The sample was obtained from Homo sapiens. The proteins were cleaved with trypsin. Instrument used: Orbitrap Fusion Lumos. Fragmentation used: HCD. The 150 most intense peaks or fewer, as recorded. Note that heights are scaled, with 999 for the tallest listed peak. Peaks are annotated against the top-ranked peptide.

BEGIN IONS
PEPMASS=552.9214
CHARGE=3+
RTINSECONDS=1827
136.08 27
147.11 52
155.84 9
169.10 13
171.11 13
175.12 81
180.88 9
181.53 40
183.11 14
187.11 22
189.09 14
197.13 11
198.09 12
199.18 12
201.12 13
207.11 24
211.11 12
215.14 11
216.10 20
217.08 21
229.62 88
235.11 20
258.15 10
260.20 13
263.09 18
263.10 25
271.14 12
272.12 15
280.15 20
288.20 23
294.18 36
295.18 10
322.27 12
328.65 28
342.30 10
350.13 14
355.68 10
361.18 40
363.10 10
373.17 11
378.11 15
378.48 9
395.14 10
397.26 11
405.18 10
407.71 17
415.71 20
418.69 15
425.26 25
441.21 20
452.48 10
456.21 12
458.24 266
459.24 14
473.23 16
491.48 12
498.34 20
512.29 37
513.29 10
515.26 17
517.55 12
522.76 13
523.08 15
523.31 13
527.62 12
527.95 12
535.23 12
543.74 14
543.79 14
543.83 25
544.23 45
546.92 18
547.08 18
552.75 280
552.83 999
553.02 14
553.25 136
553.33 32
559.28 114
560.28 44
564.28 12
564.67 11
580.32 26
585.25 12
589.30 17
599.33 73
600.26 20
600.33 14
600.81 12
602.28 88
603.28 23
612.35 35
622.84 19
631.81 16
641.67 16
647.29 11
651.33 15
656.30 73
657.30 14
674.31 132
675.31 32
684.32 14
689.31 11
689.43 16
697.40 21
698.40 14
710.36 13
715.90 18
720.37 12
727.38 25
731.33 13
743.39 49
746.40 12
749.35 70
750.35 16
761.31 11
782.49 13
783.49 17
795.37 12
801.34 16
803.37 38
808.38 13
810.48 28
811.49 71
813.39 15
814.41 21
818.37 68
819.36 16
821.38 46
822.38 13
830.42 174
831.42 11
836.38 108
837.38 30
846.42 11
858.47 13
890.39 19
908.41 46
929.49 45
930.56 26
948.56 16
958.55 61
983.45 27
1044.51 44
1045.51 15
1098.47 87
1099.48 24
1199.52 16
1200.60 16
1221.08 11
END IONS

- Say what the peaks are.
  458.24  y4
674.31  y6
559.28  y5
836.38  b7
229.62  y4^2
602.28  b5
1098.47  b9
175.12  y1
656.30  y6-18
749.35  b6
818.37  b7-18
821.38  y7
908.41  y8
361.18  y3
803.37  y7-18
675.31  y6 iso1
837.38  b7 iso1
328.65  y6-18^2
983.45  b8
263.10  int. FD
207.11  int. FS-28
1099.48  b9 iso1
603.28  b5 iso1
217.08  int. SE
280.15  y5^2
600.26  b10^2
235.11  int. FS
441.21  y4-17
890.39  y8-18
546.92  parent-18^3
1199.52  b10
819.36  b7-17
473.23  b4
750.35  b6 iso1
418.69  b7^2
459.24  y4 iso1
684.32  b12^2
350.13  int. SFD
189.09  int. SE-28
657.30  y6-18 iso1
731.33  b6-18
169.10  int. PA
822.38  y7 iso1
808.38  a7
585.25  b5-17
271.14  y5-18^2
456.21  b4-17
405.18  int. QEF

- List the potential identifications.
  KSEQEFSFDTPADR
Certainty: 99%

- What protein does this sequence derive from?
  Protein SCAF11 (SCAF11, Q99590), residues 1126 to 1139.